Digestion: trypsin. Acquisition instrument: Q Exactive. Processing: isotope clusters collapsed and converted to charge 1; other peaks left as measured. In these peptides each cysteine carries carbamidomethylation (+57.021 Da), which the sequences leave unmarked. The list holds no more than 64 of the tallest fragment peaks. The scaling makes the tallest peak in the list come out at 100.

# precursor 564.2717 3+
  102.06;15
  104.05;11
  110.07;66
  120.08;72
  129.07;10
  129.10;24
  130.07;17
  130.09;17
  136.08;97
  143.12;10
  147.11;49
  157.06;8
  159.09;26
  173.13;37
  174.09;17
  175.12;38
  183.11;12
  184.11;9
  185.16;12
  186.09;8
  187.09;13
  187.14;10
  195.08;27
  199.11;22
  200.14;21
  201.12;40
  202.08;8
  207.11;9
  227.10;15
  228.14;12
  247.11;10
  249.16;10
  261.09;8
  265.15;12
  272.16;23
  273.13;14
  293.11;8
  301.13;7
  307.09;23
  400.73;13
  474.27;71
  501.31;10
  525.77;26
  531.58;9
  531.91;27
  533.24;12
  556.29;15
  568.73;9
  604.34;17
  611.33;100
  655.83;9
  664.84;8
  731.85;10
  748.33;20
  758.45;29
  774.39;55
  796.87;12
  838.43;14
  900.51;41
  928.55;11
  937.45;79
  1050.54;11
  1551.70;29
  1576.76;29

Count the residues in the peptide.
It contains 13 residues.

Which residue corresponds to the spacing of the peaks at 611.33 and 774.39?
The two peaks differ by 163.06; this matches tyrosine (Y), residue mass 163.06.

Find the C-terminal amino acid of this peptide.
That is arginine (R).

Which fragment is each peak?
Imm-E: 102.06
Imm-H: 110.07
Imm-Y: 136.08
Imm-W: 159.09
y_1: 175.12
a_2: 184.11
b_2-17: 195.08
internal PE-28: 199.11
internal PE: 227.10
y_4: 474.27
y_8(2+): 525.77
y_5: 611.33
y_11-17(2+): 731.85
y_6: 774.39
y_7: 937.45
y_8: 1050.54
y_12: 1576.76

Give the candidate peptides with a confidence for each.
NPENWLYYHGLER, almost certain, 99%